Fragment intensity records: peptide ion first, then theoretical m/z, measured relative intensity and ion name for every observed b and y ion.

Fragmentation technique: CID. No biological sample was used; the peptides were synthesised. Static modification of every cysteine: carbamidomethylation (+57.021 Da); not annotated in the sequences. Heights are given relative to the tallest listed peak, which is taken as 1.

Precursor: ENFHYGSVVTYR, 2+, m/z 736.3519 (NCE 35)
[
[1342.654,0.004] <y11>,
[1297.585,0.016] <b11>,
[1228.611,0.035] <y10>,
[1134.521,0.039] <b10>,
[1081.542,0.186] <y9>,
[1033.474,0.112] <b9>,
[944.484,0.917] <y8>,
[934.405,0.056] <b8>,
[835.337,0.025] <b7>,
[781.420,1.000] <y7>,
[748.305,0.018] <b6>,
[724.399,0.100] <y6>,
[691.283,0.341] <b5>,
[649.296,0.011] <b11^2>,
[637.367,0.101] <y5>,
[614.809,0.199] <y10^2>,
[567.764,0.019] <b10^2>,
[541.275,0.454] <y9^2>,
[538.298,0.181] <y4>,
[528.220,0.175] <b4>,
[517.241,0.004] <b9^2>,
[467.706,0.004] <b8^2>,
[439.230,0.180] <y3>,
[418.172,0.009] <b7^2>,
[391.214,0.029] <y7^2>,
[391.161,0.029] <b3>,
[338.182,0.056] <y2>,
[244.093,0.022] <b2>
]

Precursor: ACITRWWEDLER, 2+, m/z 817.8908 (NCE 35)
[
[1460.663,0.224] <b11>,
[1403.707,0.002] <y10>,
[1331.620,0.071] <b10>,
[1290.623,0.002] <y9>,
[1218.536,1.000] <b9>,
[1189.575,0.002] <y8>,
[1103.509,0.321] <b8>,
[1033.474,0.284] <y7>,
[974.466,0.081] <b7>,
[847.394,0.147] <y6>,
[788.387,0.065] <b6>,
[782.372,0.024] <y11^2>,
[702.357,0.053] <y10^2>,
[666.314,0.007] <b10^2>,
[661.315,0.065] <y5>,
[645.815,0.039] <y9^2>,
[609.772,0.018] <b9^2>,
[602.308,0.101] <b5>,
[595.291,0.013] <y8^2>,
[552.258,0.001] <b8^2>,
[532.273,0.229] <y4>,
[517.241,0.002] <y7^2>,
[446.207,0.013] <b4>,
[417.246,0.606] <y3>,
[394.697,0.002] <b6^2>,
[345.159,0.017] <b3>,
[304.162,0.018] <y2>,
[232.075,0.009] <b2>
]

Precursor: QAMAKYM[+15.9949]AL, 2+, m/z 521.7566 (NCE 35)
[
[914.447,0.001] <y8>,
[911.411,0.003] <b8>,
[843.410,0.019] <y7>,
[840.374,0.007] <b7>,
[712.370,0.030] <y6>,
[693.339,0.001] <b6>,
[641.333,0.036] <y5>,
[513.238,1.000] <y4>,
[457.727,0.005] <y8^2>,
[456.209,0.047] <b8^2>,
[422.209,0.016] <y7^2>,
[420.691,0.008] <b7^2>,
[402.181,0.005] <b4>,
[350.174,0.009] <y3>,
[347.173,0.001] <b6^2>,
[331.143,0.010] <b3>,
[321.170,0.001] <y5^2>,
[203.139,0.024] <y2>,
[200.103,0.010] <b2>
]

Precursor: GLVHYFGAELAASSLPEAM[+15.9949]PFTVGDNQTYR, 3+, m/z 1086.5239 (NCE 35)
[
[1960.947,0.043] <b19>,
[1941.901,0.014] <y17>,
[1854.869,0.013] <y16>,
[1813.912,0.034] <b18>,
[1742.875,0.276] <b17>,
[1741.785,0.342] <y15>,
[1644.732,0.008] <y14>,
[1600.771,0.012] <y29^2>,
[1542.226,0.030] <b29^2>,
[1516.779,0.221] <b15>,
[1515.690,0.009] <y13>,
[1460.695,0.014] <b28^2>,
[1444.653,0.093] <y12>,
[1410.171,0.032] <b27^2>,
[1403.695,0.036] <b14>,
[1316.663,0.066] <b13>,
[1297.617,0.521] <y11>,
[1231.607,0.030] <b24^2>,
[1229.631,0.078] <b12>,
[1200.564,0.030] <y10>,
[1158.594,0.072] <b11>,
[1103.038,0.020] <b21^2>,
[1053.496,0.156] <y9>,
[1050.489,0.094] <y19^2>,
[1029.504,0.077] <b20^2>,
[1014.970,0.069] <y18^2>,
[980.977,0.327] <b19^2>,
[974.473,0.053] <b9>,
[952.448,0.222] <y8>,
[927.938,0.161] <y16^2>,
[907.460,0.068] <b18^2>,
[871.941,1.000] <b17^2>,
[853.380,0.531] <y7>,
[845.430,0.033] <b8>,
[822.870,0.011] <y14^2>,
[807.420,0.006] <b16^2>,
[796.358,0.031] <y6>,
[774.393,0.020] <b7>,
[758.893,0.072] <b15^2>,
[758.348,0.016] <y13^2>,
[717.372,0.034] <b6>,
[702.351,0.025] <b14^2>,
[681.331,0.039] <y5>,
[658.835,0.045] <b13^2>,
[649.312,0.080] <y11^2>,
[615.319,0.077] <b12^2>,
[579.801,0.089] <b11^2>,
[570.303,0.012] <b5>,
[567.289,0.009] <y4>,
[544.282,0.042] <b10^2>,
[527.252,0.009] <y9^2>,
[487.740,0.004] <b9^2>,
[439.230,0.028] <y3>,
[427.194,0.013] <y7^2>,
[359.190,0.002] <b6^2>,
[338.182,0.002] <y2>
]

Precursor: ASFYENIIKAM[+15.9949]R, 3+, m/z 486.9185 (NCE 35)
[
[938.462,0.001] <b8>,
[861.497,0.001] <y7>,
[825.378,0.001] <b7>,
[747.455,0.001] <y6>,
[712.294,0.001] <b6>,
[694.356,0.100] <y11^2>,
[650.840,1.000] <y10^2>,
[642.818,0.001] <b11^2>,
[634.370,0.002] <y5>,
[598.251,0.005] <b5>,
[577.305,0.442] <y9^2>,
[569.301,0.002] <b10^2>,
[533.782,0.003] <b9^2>,
[521.286,0.003] <y4>,
[495.774,0.089] <y8^2>,
[469.208,0.016] <b4>,
[431.252,0.022] <y7^2>,
[393.191,0.005] <y3>,
[374.231,0.002] <y6^2>,
[322.154,0.001] <y2>,
[317.689,0.003] <y5^2>,
[306.145,0.008] <b3>,
[261.147,0.006] <y4^2>,
[197.099,0.001] <y3^2>,
[175.119,0.001] <y1>,
[161.581,0.001] <y2^2>,
[159.076,0.044] <b2>
]

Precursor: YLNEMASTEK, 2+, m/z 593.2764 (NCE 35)
[
[1039.440,0.050] <b9>,
[1022.482,0.052] <y9>,
[910.398,0.364] <b8>,
[909.398,1.000] <y8>,
[809.350,0.019] <b7>,
[795.355,0.156] <y7>,
[722.318,0.091] <b6>,
[666.313,0.229] <y6>,
[651.281,0.071] <b5>,
[535.272,0.218] <y5>,
[520.240,0.089] <b4>,
[511.745,0.024] <y9^2>,
[464.235,0.184] <y4>,
[455.203,0.089] <y8^2>,
[398.181,0.009] <y7^2>,
[391.198,0.070] <b3>,
[377.203,0.070] <y3>,
[277.155,0.224] <b2>,
[276.155,0.022] <y2>
]

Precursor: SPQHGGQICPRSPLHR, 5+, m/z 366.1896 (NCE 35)
[
[862.501,0.001] <y7>,
[826.907,0.001] <b15^2>,
[821.921,0.001] <y14^2>,
[805.395,0.001] <b8>,
[765.448,0.001] <y6>,
[692.311,0.003] <b7>,
[689.362,0.003] <y12^2>,
[653.309,0.003] <b12^2>,
[632.341,0.017] <y10^2>,
[609.793,0.002] <b11^2>,
[609.347,0.002] <y5>,
[568.311,0.069] <y9^2>,
[564.253,0.003] <b6>,
[551.607,0.004] <b15^3>,
[548.283,0.005] <y14^3>,
[522.315,0.004] <y4>,
[511.769,0.092] <y8^2>,
[507.231,0.003] <b5>,
[505.921,0.008] <b14^3>,
[505.597,0.025] <y13^3>,
[483.217,0.016] <b9^2>,
[468.226,0.014] <b13^3>,
[450.210,0.019] <b4>,
[435.875,1.000] <b12^3>,
[431.754,0.231] <y7^2>,
[425.262,0.012] <y3>,
[421.896,0.014] <y10^3>,
[403.201,0.038] <b8^2>,
[379.210,0.046] <y9^3>,
[346.659,0.025] <b7^2>,
[341.515,0.038] <y8^3>,
[313.151,0.026] <b3>,
[312.178,0.056] <y2>,
[305.177,0.006] <y5^2>,
[288.172,0.146] <y7^3>,
[282.630,0.009] <b6^2>,
[254.119,0.010] <b5^2>,
[225.608,0.016] <b4^2>,
[213.135,0.007] <y3^2>,
[185.092,0.029] <b2>,
[175.119,0.025] <y1>,
[156.593,0.012] <y2^2>,
[142.425,0.002] <y3^3>
]

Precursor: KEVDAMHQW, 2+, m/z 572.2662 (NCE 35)
[
[1015.430,0.309] <y8>,
[939.435,0.087] <b8>,
[886.388,0.272] <y7>,
[811.377,0.706] <b7>,
[787.319,0.164] <y6>,
[674.318,0.162] <b6>,
[672.292,0.236] <y5>,
[601.255,0.076] <y4>,
[543.277,0.068] <b5>,
[508.219,0.006] <y8^2>,
[472.240,0.228] <b4>,
[470.221,1.000] <b8^2>,
[470.215,1.000] <y3>,
[406.192,0.100] <b7^2>,
[394.163,0.003] <y6^2>,
[357.213,0.063] <b3>,
[337.663,0.002] <b6^2>,
[333.156,0.125] <y2>,
[301.131,0.002] <y4^2>,
[272.142,0.004] <b5^2>,
[258.145,0.040] <b2>,
[205.097,0.053] <y1>
]

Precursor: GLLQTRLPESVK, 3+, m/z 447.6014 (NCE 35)
[
[1170.684,0.001] <y10>,
[1057.600,0.001] <y9>,
[782.488,0.063] <b7>,
[672.393,0.077] <y6>,
[669.404,0.062] <b6>,
[642.388,0.027] <y11^2>,
[585.846,1.000] <y10^2>,
[559.309,0.467] <y5>,
[548.311,0.083] <b10^2>,
[529.304,0.528] <y9^2>,
[513.303,0.035] <b5>,
[504.795,0.008] <b9^2>,
[465.274,0.229] <y8^2>,
[462.256,0.021] <y4>,
[440.274,0.040] <b8^2>,
[414.751,0.070] <y7^2>,
[412.255,0.153] <b4>,
[391.748,0.531] <b7^2>,
[335.206,0.132] <b6^2>,
[333.213,0.019] <y3>,
[284.197,0.092] <b3>,
[280.158,0.118] <y5^2>,
[246.181,0.012] <y2>,
[171.113,0.151] <b2>,
[167.110,0.002] <y3^2>,
[147.113,0.066] <y1>
]

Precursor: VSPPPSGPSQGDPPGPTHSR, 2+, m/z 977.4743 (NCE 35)
[
[1779.830,0.002] <b19>,
[1767.841,0.001] <y18>,
[1692.798,0.002] <b18>,
[1670.788,0.010] <y17>,
[1573.735,0.008] <y16>,
[1555.739,0.001] <b17>,
[1476.683,0.003] <y15>,
[1389.651,0.010] <y14>,
[1357.638,0.002] <b15>,
[1332.629,0.015] <y13>,
[1300.617,0.002] <b14>,
[1235.576,0.004] <y12>,
[1203.564,0.004] <b13>,
[1148.544,0.004] <y11>,
[1106.511,0.361] <b12>,
[1020.486,0.008] <y10>,
[991.484,0.007] <b11>,
[963.464,0.007] <y9>,
[934.463,0.014] <b10>,
[927.940,0.018] <y19^2>,
[890.418,0.004] <b19^2>,
[884.424,0.999] <y18^2>,
[848.437,1.000] <y8>,
[846.902,0.002] <b18^2>,
[835.898,0.029] <y17^2>,
[806.404,0.005] <b9>,
[787.371,0.013] <y16^2>,
[751.385,0.004] <y7>,
[719.372,0.002] <b8>,
[654.332,0.013] <y6>,
[622.320,0.007] <b7>,
[618.292,0.001] <y12^2>,
[597.310,0.006] <y5>,
[565.298,0.004] <b6>,
[500.258,0.001] <y4>,
[478.266,0.001] <b5>,
[399.210,0.002] <y3>,
[381.213,0.002] <b4>
]